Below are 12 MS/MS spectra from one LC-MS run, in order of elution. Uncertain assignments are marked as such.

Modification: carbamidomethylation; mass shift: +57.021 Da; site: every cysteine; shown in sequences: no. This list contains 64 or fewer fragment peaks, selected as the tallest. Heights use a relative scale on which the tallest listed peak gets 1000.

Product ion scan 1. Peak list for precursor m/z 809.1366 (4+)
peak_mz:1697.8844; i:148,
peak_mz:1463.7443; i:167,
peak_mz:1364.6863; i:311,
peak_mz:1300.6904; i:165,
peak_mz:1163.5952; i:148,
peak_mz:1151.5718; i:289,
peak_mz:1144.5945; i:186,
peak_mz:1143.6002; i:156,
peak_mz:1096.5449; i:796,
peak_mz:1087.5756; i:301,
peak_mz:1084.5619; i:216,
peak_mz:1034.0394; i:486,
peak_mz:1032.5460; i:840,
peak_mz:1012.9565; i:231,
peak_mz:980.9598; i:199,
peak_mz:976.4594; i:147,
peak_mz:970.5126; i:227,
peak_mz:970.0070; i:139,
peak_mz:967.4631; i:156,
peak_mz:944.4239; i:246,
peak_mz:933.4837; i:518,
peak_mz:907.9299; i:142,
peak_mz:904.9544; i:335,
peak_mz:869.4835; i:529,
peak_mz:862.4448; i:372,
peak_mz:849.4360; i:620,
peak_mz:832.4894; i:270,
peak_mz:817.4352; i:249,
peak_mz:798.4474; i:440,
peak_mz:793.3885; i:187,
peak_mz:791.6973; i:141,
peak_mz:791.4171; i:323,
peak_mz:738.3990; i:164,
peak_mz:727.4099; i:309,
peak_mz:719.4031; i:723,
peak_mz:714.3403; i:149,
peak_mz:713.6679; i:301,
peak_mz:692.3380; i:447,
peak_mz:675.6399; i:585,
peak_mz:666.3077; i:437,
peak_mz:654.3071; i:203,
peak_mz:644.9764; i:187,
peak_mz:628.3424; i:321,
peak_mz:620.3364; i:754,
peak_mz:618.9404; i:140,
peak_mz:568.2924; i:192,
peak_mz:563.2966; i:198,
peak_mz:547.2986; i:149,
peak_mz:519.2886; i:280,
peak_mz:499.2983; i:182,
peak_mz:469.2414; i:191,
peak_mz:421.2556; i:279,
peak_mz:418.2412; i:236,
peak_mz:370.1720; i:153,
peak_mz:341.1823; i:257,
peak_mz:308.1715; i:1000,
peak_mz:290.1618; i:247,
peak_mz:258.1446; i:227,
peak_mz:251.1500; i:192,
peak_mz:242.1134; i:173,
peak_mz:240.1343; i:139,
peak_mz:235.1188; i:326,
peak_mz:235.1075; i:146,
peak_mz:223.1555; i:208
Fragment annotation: no ion series assigned
Sequence: no confident match
A peptide near this m/z would explain some peaks: VGTTGAIQPHVNVGDM[Oxidation]IVTTGSVR, charge 3, m/z 809.09; its peaks: 258.14 -> b3, 418.24 -> y4, 519.29 -> y5, 620.34 -> y6, 719.40 -> y7, 832.49 -> y8, 1151.57 -> y11, 1364.69 -> y13, 1463.74 -> y14

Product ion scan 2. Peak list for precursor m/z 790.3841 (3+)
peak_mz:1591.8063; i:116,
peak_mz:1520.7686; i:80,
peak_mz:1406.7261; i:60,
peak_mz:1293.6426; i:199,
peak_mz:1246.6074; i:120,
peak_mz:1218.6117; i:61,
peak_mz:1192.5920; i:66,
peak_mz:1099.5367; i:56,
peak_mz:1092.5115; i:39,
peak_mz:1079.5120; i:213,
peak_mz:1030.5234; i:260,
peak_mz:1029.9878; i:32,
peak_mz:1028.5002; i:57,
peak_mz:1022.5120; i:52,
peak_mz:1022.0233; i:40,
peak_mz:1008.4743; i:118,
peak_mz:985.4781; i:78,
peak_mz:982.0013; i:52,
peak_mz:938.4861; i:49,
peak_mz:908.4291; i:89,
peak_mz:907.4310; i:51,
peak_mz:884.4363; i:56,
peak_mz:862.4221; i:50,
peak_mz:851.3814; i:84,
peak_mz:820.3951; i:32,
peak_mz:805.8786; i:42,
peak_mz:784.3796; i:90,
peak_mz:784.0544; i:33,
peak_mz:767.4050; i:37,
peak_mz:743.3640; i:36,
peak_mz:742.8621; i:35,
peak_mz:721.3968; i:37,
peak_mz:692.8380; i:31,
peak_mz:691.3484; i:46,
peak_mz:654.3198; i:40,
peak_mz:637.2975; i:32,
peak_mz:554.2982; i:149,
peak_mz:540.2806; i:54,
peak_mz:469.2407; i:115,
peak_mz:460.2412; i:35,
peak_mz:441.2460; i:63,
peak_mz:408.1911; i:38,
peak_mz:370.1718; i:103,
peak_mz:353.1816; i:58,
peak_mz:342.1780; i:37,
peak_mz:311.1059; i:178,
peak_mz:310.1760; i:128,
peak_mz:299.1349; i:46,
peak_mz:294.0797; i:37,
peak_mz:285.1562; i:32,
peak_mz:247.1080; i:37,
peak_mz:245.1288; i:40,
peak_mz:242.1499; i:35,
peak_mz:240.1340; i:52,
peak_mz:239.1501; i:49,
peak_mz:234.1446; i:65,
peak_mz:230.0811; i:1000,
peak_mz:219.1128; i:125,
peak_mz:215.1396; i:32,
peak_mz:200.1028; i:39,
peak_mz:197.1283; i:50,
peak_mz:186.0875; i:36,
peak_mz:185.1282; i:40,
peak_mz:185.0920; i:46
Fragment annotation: no ion series assigned
Sequence: no confident match

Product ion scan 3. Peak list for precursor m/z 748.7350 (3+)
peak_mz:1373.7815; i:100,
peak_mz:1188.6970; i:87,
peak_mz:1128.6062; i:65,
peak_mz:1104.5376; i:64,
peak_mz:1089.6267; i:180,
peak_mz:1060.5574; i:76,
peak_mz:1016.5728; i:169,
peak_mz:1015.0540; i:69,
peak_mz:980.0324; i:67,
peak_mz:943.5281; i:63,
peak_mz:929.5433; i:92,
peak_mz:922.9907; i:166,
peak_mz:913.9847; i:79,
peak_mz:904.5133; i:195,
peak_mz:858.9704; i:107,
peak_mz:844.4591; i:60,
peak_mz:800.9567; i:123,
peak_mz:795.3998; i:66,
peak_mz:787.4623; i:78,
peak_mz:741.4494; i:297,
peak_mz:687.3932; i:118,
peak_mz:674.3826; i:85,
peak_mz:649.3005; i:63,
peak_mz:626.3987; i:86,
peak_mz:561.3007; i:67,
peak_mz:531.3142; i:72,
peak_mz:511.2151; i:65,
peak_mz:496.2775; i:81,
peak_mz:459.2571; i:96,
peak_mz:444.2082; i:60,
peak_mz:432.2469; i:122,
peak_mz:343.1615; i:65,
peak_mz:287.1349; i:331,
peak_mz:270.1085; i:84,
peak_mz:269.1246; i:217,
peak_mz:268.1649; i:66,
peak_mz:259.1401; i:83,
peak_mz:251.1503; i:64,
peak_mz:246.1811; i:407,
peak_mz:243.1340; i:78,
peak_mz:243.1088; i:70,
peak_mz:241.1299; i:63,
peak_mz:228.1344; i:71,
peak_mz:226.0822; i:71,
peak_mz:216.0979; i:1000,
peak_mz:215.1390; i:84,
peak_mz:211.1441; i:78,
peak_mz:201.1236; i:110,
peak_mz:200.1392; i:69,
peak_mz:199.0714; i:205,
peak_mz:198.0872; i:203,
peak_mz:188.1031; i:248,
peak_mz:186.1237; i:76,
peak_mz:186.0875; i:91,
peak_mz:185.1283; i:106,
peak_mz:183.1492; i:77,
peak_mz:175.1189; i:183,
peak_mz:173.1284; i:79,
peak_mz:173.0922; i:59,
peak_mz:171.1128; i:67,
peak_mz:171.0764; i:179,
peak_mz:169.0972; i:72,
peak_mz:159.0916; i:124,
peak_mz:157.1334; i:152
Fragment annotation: no ion series assigned
Sequence: no reliable match

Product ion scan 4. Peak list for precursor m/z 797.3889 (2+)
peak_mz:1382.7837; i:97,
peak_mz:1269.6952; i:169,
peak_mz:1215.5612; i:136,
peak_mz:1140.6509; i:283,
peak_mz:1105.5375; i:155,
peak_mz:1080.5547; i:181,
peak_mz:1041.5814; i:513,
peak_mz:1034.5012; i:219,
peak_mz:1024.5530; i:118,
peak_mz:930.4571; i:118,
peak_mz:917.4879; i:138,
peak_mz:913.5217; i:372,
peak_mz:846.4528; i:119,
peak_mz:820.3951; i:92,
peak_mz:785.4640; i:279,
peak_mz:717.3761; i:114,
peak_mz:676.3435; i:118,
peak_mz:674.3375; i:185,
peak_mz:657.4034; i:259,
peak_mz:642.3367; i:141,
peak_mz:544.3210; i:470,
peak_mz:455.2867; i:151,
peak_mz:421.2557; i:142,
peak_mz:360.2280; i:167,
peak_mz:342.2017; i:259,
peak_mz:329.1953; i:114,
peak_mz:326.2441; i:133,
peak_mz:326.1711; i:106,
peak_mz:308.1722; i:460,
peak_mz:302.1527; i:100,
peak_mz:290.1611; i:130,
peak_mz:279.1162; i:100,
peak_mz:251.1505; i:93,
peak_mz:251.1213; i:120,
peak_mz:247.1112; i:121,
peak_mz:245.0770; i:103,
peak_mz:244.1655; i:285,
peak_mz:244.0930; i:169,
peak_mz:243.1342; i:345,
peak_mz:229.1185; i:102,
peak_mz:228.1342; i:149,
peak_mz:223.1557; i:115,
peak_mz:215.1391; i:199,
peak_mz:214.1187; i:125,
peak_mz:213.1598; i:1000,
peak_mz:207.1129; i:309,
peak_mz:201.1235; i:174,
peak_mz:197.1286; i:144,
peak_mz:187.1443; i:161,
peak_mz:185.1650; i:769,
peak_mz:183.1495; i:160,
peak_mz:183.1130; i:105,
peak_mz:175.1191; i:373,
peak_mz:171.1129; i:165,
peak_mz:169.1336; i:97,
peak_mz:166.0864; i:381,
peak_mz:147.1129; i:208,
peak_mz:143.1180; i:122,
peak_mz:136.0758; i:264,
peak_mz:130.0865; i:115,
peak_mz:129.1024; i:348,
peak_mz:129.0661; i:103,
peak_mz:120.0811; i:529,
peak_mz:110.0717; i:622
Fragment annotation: no ion series assigned
Sequence: unknown
A peptide near this m/z would explain some peaks: LVLEVQQQIGGGVVR, charge 2, m/z 797.97; its peaks: 175.12 -> y1, 213.16 -> b2, 326.24 -> b3, 455.29 -> b4, 544.32 -> y6, 657.40 -> y7, 785.46 -> y8, 913.52 -> y9, 1041.58 -> y10, 1140.65 -> y11, 1269.70 -> y12, 1382.78 -> y13

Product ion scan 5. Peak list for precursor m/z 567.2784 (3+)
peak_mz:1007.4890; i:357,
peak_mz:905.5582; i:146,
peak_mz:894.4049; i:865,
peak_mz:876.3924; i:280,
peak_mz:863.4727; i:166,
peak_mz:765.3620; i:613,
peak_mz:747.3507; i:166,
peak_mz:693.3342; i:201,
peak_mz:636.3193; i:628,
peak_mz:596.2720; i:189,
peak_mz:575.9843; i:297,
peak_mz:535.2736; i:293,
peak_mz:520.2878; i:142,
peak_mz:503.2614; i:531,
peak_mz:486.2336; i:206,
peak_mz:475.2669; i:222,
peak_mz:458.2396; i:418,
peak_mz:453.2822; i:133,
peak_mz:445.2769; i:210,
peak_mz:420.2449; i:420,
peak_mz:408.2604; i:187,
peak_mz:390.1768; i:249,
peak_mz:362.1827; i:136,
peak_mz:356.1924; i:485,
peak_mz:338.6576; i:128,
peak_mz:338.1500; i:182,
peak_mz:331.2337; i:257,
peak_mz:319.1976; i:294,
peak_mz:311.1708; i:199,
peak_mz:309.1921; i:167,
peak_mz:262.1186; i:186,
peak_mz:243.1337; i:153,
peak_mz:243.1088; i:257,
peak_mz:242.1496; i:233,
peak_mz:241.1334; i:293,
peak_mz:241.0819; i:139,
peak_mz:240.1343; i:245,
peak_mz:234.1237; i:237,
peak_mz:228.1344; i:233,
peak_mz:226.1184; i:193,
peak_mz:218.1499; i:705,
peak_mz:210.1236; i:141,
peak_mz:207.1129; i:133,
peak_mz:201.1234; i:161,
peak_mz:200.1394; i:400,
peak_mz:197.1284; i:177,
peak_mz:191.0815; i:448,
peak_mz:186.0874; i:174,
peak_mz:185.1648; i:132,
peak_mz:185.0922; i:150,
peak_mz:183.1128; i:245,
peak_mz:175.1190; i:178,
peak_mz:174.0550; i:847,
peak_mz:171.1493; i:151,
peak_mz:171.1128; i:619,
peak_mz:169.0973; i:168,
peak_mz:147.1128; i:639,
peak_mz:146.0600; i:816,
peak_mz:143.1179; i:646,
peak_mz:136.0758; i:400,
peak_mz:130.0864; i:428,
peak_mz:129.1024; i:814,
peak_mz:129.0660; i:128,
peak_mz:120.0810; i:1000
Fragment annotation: 147.11 -> y1, 218.15 -> y2, 765.36 -> y12(2+), 171.11 -> b2, 596.27 -> b5, 129.10 -> y1-H2O, 130.09 -> y1-NH3, 200.14 -> y2-H2O, 201.12 -> y2-NH3, 143.12 -> a2, 120.08 -> F immonium, 136.08 -> Y immonium
Sequence: GIFDYLIDEETWAK
How sure: 0.65

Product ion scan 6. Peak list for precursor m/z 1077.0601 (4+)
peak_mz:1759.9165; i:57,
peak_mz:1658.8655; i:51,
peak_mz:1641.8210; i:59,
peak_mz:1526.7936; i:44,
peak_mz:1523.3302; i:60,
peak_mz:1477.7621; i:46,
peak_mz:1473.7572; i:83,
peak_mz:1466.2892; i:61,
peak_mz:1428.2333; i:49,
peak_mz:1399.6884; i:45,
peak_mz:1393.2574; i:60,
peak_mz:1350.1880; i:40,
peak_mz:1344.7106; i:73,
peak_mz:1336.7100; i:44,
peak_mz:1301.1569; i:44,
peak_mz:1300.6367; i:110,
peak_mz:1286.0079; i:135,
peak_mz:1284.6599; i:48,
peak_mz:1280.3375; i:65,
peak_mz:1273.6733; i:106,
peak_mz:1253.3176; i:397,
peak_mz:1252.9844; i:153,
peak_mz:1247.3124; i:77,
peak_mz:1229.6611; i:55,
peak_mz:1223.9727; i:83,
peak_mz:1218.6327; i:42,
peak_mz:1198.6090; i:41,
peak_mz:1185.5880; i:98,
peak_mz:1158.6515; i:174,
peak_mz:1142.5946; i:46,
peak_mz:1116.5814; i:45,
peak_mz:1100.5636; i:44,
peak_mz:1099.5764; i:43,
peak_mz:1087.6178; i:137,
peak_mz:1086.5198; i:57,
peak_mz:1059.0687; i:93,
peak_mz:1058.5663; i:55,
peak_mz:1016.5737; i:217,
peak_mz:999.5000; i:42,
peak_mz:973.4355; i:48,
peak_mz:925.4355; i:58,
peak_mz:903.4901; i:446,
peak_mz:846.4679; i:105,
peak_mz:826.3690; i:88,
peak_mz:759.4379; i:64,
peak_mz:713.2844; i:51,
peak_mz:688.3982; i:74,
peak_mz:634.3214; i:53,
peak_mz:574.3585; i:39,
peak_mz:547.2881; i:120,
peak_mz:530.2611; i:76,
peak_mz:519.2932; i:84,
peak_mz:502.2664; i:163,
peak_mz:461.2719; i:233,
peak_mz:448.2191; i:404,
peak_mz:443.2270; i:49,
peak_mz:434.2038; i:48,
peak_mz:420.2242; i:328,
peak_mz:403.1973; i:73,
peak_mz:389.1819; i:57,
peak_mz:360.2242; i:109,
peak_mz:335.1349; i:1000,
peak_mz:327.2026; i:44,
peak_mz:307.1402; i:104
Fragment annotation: no ion series assigned
Sequence: unassigned

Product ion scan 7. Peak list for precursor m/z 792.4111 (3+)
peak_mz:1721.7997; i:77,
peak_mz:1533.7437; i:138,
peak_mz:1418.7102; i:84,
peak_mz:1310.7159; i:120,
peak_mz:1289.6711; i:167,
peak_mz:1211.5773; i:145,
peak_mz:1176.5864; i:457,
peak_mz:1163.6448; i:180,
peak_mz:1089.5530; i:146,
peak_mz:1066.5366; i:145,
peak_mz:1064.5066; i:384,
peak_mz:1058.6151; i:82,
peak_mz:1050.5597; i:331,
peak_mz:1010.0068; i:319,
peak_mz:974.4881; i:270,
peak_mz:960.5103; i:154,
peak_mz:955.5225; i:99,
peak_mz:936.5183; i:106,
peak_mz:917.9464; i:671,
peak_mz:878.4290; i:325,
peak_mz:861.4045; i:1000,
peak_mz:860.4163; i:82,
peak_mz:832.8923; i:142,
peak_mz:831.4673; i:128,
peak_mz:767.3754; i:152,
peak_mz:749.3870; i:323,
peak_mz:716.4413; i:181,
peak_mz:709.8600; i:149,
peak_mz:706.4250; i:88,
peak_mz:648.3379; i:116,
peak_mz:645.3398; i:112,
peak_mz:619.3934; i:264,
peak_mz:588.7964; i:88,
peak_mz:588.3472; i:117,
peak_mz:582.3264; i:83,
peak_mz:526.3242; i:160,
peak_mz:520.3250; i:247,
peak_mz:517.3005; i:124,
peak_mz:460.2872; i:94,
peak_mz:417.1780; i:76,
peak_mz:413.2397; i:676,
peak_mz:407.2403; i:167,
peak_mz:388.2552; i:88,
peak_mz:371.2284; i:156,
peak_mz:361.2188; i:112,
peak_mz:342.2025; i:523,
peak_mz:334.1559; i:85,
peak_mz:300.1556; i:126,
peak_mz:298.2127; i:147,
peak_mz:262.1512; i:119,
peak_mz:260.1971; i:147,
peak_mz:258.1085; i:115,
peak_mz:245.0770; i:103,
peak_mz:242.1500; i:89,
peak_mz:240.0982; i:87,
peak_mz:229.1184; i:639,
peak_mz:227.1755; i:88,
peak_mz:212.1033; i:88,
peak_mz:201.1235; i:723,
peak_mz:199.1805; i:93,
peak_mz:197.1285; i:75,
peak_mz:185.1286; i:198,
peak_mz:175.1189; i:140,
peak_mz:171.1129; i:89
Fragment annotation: no ion series assigned
Sequence: none found
A peptide near this m/z would explain some peaks: VAVHLVSTENLFWETMEQLK, charge 3, m/z 792.08; its peaks: 171.11 -> b2, 260.20 -> y2, 388.26 -> y3, 407.24 -> b4, 517.30 -> y4, 520.33 -> b5, 619.39 -> b6, 648.34 -> y5, 706.43 -> b7, 749.39 -> y6, 878.43 -> y7, 936.52 -> b9, 1050.56 -> b10, 1064.51 -> y8, 1163.64 -> b11, 1211.58 -> y9, 1310.72 -> b12

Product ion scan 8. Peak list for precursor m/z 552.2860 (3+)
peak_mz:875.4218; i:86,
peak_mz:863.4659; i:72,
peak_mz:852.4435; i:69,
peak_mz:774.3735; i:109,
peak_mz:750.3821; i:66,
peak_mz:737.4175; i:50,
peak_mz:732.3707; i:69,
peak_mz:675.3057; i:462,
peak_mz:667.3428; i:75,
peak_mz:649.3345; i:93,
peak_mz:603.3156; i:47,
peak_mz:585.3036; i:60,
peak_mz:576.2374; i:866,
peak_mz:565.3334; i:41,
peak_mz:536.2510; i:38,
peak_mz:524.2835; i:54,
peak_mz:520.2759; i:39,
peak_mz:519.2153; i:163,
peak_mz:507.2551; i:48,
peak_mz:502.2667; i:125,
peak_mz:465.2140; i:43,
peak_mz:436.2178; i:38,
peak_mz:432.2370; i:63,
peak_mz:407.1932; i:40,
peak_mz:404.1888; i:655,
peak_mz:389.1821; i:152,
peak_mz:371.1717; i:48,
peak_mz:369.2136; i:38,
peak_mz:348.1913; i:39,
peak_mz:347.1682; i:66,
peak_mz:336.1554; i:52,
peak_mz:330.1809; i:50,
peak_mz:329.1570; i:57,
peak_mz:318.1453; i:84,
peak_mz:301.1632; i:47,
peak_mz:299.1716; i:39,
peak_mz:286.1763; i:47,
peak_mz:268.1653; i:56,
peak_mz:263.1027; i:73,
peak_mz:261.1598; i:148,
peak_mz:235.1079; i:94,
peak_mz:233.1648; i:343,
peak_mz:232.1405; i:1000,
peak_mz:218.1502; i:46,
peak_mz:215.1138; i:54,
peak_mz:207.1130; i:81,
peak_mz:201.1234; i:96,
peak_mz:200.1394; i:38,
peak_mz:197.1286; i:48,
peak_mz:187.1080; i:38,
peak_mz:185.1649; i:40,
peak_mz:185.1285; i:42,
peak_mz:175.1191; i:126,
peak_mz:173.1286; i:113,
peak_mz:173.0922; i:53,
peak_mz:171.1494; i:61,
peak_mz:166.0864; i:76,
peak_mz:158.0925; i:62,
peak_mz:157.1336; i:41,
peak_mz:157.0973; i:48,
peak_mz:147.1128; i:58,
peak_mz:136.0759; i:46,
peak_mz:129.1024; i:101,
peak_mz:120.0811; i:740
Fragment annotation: no ion series assigned
Sequence: no reliable match

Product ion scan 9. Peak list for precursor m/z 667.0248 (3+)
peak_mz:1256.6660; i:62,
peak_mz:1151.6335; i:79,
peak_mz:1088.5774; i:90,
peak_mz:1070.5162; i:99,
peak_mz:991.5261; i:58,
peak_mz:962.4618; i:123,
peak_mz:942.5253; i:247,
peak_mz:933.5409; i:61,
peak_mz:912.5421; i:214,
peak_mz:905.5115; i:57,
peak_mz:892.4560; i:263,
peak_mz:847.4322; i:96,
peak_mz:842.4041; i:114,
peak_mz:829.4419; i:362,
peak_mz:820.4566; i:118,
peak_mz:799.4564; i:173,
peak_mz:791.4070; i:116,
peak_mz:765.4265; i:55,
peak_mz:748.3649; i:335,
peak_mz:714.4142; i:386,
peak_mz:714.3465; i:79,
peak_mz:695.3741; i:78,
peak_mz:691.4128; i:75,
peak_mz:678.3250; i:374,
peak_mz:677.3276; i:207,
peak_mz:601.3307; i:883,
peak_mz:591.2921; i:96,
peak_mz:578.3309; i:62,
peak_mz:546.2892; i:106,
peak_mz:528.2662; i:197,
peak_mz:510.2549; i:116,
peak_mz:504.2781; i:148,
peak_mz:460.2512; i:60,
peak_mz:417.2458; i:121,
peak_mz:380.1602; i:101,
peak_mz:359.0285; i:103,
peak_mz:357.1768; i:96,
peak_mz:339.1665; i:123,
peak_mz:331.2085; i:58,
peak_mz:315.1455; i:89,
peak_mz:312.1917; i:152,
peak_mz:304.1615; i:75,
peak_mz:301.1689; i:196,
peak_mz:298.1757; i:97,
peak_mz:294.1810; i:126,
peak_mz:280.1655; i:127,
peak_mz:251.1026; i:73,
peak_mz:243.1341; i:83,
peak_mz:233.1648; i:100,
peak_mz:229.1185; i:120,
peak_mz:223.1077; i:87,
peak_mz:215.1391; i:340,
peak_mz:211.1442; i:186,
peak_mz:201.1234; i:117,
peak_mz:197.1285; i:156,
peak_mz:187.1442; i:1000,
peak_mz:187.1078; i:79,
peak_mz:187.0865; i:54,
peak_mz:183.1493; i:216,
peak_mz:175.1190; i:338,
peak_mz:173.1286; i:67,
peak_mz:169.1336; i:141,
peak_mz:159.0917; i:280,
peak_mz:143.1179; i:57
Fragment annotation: no ion series assigned
Sequence: unknown
A peptide near this m/z would explain some peaks: ELNIKDPLLDVAMELER, charge 3, m/z 666.69; its peaks: 175.12 -> y1, 243.13 -> b2, 304.16 -> y2, 357.18 -> b3, 417.25 -> y3, 546.29 -> y4, 677.33 -> y5, 748.36 -> y6, 847.43 -> y7, 962.46 -> y8, 1151.63 -> b10

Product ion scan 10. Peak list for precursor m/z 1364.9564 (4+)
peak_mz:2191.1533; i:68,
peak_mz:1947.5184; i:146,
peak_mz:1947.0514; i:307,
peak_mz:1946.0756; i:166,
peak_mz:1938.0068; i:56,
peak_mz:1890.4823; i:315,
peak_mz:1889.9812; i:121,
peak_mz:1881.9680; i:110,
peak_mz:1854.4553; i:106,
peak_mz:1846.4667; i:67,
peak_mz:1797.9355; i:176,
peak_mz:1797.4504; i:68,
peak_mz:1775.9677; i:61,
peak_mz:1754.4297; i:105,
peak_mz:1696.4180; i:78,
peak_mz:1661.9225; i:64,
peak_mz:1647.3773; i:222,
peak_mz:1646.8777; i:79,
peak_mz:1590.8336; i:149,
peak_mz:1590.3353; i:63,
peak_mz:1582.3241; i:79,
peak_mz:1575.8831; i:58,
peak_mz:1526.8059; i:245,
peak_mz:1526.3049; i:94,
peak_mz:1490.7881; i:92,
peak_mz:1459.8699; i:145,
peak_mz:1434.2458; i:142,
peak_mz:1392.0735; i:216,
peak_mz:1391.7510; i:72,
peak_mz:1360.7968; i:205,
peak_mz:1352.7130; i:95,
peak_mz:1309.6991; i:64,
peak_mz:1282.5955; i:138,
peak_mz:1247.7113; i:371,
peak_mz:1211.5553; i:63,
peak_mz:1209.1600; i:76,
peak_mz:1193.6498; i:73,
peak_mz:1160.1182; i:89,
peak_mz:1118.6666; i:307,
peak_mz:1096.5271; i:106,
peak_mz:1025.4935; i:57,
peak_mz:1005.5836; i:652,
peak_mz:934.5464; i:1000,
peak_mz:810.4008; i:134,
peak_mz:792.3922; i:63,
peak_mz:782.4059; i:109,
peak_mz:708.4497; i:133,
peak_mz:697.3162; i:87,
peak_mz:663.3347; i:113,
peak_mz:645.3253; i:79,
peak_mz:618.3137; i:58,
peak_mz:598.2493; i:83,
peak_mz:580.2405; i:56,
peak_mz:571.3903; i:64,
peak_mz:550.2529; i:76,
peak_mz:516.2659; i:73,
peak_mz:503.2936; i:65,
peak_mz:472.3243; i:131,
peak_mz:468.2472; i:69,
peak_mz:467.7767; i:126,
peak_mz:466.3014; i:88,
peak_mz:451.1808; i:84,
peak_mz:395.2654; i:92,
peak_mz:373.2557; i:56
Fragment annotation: no ion series assigned
Sequence: no confident match

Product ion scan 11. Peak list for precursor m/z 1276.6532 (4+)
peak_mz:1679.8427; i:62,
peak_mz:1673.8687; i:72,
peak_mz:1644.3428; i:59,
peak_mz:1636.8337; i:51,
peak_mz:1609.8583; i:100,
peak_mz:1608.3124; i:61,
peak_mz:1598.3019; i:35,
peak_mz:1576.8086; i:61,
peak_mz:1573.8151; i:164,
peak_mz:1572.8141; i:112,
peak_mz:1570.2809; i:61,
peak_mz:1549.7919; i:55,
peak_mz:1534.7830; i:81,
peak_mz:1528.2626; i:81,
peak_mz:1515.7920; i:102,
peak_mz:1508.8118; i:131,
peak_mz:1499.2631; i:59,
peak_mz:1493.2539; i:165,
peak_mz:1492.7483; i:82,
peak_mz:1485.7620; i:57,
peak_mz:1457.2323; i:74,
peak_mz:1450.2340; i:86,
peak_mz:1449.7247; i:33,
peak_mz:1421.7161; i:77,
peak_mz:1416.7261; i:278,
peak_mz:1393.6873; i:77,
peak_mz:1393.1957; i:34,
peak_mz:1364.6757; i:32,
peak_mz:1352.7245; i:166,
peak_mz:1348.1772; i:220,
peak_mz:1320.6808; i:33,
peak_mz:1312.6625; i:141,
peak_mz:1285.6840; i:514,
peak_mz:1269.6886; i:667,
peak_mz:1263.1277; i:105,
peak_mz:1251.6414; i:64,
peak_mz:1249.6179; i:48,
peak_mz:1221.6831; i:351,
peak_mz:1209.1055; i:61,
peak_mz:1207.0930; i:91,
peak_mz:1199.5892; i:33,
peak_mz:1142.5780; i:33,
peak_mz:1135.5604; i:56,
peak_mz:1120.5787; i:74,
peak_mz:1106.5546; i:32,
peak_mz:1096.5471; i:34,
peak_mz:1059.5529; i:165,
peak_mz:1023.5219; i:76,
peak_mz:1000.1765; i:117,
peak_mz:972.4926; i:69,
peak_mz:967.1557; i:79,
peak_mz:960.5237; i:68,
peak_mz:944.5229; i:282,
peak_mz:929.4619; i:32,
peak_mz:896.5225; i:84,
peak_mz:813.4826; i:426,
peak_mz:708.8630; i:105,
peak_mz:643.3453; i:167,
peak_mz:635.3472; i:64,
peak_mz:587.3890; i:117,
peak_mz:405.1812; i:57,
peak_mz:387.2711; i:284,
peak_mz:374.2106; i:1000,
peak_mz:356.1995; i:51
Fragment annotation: no ion series assigned
Sequence: not identified

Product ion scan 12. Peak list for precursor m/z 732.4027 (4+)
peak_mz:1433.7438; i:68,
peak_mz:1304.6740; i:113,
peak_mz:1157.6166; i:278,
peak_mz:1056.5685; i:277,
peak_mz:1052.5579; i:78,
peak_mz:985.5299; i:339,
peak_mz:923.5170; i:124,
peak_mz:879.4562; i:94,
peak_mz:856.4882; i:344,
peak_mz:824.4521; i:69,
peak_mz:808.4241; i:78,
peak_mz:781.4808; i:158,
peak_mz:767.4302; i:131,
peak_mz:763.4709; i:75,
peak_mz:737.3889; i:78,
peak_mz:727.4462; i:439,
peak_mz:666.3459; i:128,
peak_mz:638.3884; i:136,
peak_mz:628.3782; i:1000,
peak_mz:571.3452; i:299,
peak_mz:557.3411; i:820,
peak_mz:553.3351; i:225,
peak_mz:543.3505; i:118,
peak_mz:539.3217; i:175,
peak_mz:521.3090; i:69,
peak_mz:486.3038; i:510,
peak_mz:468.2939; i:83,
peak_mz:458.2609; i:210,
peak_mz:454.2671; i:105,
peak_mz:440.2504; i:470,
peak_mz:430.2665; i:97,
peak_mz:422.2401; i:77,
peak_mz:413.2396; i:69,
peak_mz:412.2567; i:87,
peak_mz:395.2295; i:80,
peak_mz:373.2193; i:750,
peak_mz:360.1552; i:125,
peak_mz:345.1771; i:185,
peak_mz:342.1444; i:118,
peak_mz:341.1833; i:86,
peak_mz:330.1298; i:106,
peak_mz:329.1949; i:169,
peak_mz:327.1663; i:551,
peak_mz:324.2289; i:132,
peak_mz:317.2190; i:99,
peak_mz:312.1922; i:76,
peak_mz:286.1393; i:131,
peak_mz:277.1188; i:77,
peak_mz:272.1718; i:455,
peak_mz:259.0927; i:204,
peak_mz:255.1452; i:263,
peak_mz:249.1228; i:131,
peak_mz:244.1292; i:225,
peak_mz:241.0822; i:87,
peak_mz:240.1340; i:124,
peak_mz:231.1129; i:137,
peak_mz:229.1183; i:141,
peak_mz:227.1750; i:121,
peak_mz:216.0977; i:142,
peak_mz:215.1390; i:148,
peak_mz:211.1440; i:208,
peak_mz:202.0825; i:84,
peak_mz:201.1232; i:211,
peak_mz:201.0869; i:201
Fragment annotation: no ion series assigned
Sequence: no peptide assigned

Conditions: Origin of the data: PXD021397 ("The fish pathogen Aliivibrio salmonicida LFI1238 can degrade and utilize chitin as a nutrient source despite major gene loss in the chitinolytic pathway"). The sample under study is from Aliivibrio salmonicida LFI1238. The study tests whether the fish pathogen Aliivibrio salmonicida LFI1238 can degrade and use chitin despite gene decay in its chitinolytic pathway. Proteomics was done on cultures grown on beta-chitin as the sole carbon source, split into supernatant, cell pellet and substrate-bound fractions, to detect the chitinase and lytic polysaccharide monooxygenases. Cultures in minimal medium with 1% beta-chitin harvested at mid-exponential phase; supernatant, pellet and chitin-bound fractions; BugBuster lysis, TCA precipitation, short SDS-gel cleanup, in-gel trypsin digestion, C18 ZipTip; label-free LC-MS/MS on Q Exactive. Conditions of this sample: strain: LFI1238; medium: minimal medium with 1% beta-chitin as sole carbon source; time: mid-exponential phase. For digestion, trypsin was used. The mass spectrometer used was Q Exactive, with HCD as the fragmentation method.